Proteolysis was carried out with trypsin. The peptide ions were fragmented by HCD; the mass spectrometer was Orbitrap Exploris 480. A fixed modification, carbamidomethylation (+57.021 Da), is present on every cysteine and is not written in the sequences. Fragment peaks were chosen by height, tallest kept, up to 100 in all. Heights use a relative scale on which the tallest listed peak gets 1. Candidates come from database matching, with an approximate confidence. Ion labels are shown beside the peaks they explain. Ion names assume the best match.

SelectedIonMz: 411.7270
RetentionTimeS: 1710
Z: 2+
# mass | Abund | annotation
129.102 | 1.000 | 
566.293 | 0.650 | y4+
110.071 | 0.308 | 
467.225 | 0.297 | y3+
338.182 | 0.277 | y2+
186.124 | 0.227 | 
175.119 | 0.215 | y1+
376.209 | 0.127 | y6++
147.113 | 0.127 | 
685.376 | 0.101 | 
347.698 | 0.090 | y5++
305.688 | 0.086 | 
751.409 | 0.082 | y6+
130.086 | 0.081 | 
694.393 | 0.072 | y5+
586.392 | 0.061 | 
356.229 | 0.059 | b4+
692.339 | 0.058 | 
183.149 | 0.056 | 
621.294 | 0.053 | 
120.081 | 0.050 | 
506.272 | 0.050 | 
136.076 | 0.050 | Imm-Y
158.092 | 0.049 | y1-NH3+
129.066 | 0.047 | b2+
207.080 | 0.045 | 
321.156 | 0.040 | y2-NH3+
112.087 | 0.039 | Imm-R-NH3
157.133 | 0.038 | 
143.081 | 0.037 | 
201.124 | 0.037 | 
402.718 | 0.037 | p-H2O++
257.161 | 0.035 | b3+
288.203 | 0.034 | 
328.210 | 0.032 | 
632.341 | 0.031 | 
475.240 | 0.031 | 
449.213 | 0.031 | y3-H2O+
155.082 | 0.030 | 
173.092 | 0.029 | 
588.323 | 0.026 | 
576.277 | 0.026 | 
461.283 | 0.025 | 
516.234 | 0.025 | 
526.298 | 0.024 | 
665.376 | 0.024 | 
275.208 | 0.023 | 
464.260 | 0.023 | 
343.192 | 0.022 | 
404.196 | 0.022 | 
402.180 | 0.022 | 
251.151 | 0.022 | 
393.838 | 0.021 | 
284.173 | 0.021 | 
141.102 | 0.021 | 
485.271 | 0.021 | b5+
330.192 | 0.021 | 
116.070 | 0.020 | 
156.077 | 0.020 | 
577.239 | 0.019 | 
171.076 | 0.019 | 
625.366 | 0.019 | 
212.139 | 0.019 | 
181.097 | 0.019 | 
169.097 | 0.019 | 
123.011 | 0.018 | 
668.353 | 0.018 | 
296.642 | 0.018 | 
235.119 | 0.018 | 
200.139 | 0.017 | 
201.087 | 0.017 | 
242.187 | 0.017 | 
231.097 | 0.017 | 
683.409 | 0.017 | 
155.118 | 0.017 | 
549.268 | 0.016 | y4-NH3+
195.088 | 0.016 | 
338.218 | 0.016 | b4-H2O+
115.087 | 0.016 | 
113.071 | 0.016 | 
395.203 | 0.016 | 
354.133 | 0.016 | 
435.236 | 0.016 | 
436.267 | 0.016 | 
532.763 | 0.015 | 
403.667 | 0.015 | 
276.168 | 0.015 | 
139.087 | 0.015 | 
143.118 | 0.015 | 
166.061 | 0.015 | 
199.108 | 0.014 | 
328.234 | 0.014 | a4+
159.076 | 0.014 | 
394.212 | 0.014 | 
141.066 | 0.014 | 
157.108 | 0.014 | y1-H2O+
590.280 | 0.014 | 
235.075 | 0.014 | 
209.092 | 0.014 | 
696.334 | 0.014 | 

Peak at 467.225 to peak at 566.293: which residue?
That is a gap of 99.068, so it matches valine (V) (residue mass 99.068).

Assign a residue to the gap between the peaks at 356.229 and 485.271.
The match is glutamate (E): gap 129.042, residue mass 129.043.

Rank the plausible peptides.
AGKVEYR [0.99]

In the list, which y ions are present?
y1, y2, y3, y4, y5 and y6.

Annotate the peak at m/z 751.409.
m/z 751.409 corresponds to y6+, i.e. the last 6 residues (GKVEYR), charge 1+.

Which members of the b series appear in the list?
b2, b3, b4 and b5.

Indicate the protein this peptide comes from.
Large ribosomal subunit protein uL1 (rplA, A0A857DFP6), residues 158 to 164.